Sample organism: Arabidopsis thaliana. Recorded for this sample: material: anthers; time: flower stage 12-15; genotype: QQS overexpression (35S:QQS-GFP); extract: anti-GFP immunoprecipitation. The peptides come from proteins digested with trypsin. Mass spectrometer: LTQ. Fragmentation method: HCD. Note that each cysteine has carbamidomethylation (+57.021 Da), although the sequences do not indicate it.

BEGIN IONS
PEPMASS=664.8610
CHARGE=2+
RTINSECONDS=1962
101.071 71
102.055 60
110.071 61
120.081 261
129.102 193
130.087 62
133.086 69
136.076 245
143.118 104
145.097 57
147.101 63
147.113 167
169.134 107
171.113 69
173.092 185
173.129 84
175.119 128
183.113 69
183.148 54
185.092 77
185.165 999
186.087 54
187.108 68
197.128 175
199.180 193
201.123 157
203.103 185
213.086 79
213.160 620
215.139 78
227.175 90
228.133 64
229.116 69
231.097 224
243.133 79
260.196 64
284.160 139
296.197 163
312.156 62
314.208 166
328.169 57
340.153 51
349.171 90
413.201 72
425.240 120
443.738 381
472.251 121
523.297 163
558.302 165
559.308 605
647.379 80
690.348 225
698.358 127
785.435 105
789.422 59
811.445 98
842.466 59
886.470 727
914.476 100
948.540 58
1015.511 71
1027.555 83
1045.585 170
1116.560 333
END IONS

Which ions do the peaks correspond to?
147.113 -> y1 +K, 349.171 -> y3 +SD, 559.308 -> y5 +PL, 690.348 -> y6 +M, 789.422 -> y7 +V, 886.470 -> y8 +P, 443.738 -> y8^2, 1015.511 -> y9 +E, 1116.560 -> y10 +T, 213.160 -> b2 +IV, 314.208 -> b3 +T, 129.102 -> y1-H2O, 130.087 -> y1-NH3, 296.197 -> b3-H2O, 425.240 -> b4-H2O, 185.165 -> a2, 169.134 -> internal-PV-CO, 173.129 -> internal-VT-CO, 183.113 -> internal-VT-H2O, 197.128 -> internal-PV, 201.123 -> internal-VT, 203.103 -> internal-TE-CO, 213.086 -> internal-TE-H2O, 231.097 -> internal-TE, 328.169 -> internal-PVM, 413.201 -> internal-PLSD, 102.055 -> imm(E)

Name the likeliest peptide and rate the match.
IVTEPVMPLSDK
Confidence: secure
Other candidates: none found

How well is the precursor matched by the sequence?
Calculated m/z 664.8601 implies an error of +1.3 ppm.

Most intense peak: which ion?
The ion a2 gives the peak at m/z 185.165; it corresponds to the first 2 residues (IV), charge 1+, minus CO.

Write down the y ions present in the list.
y1, y3, y5, y6, y7, y8, y9 and y10.